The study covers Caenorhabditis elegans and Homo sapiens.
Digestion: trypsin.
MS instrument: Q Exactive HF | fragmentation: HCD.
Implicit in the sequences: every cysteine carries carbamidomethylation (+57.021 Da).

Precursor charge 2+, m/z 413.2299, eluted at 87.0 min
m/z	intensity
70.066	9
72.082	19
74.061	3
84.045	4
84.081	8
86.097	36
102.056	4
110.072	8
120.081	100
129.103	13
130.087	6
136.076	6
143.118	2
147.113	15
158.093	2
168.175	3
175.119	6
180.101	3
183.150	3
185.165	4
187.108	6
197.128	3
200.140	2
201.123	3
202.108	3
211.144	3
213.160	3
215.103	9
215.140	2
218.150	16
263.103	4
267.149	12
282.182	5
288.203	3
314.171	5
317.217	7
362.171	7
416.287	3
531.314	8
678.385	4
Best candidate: FFDVVAK - secure
Backbone bonds with an ion: 6 of 6; Source protein: Regulator of chromosome condensation (ran-3, Q18211); Residues: 366-372; Precursor neutral mass: 824.445 Da; Residues the ladder does not order: none
Fragment annotation:
- y(1), 147.113
- y(2), 218.150
- y(3), 317.217
- y(4), 416.287
- y(5), 531.314
- y(6), 678.385
- y(1)-18, 129.103
- y(1)-17, 130.087
- y(2)-18, 200.140
- y(2)-17, 201.123
- a(2), 267.149
- DV-28 internal, 187.108
- DV internal, 215.103
- FD internal, 263.103
- DVV internal, 314.171
- FDV internal, 362.171
- imm. V, 72.082
- imm. K-17, 84.081
- imm. F, 120.081